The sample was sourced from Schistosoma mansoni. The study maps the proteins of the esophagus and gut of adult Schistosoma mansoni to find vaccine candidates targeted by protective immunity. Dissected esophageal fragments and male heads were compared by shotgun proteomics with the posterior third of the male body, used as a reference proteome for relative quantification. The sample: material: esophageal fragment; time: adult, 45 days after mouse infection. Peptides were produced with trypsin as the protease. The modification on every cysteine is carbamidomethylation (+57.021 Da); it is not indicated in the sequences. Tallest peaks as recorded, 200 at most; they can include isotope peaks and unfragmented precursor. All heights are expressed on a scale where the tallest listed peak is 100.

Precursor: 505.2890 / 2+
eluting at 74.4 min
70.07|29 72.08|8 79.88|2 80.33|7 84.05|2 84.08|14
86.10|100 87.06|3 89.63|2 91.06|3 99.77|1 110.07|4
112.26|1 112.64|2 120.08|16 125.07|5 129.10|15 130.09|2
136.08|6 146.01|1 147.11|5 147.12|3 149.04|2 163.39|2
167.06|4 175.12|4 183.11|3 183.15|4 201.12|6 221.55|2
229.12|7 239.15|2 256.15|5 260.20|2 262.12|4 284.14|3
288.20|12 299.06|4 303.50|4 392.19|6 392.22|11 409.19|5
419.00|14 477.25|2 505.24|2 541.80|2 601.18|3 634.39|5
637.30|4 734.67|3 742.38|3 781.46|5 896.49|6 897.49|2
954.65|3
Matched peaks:
- y1 +K, 147.11
- y2 +L, 260.20
- y5 +FNL, 634.39
- y6 +F, 781.46
- y7 +D, 896.49
- b2 +ID, 229.12
- b5 +FFN, 637.30
- y1-H2O, 129.10
- y1-NH3, 130.09
- a2, 201.12
- internal FN, 262.12
- internal FFN, 409.19
- Imm-K-NH3, 84.08
- Imm-L/I, 86.10
- Imm-N, 87.06
- Imm-F, 120.08
- y7 isotope, 897.49
Hits:
1. IDFFNLLK (99%)
Theoretical neutral mass: 1008.5644 Da
Mass error: -1.0 ppm
Matched intensity: 53%
Backbone bonds with an ion: 6 of 7
Neutral mass: 1008.563 Da
Stretches of unproven order: F4-N5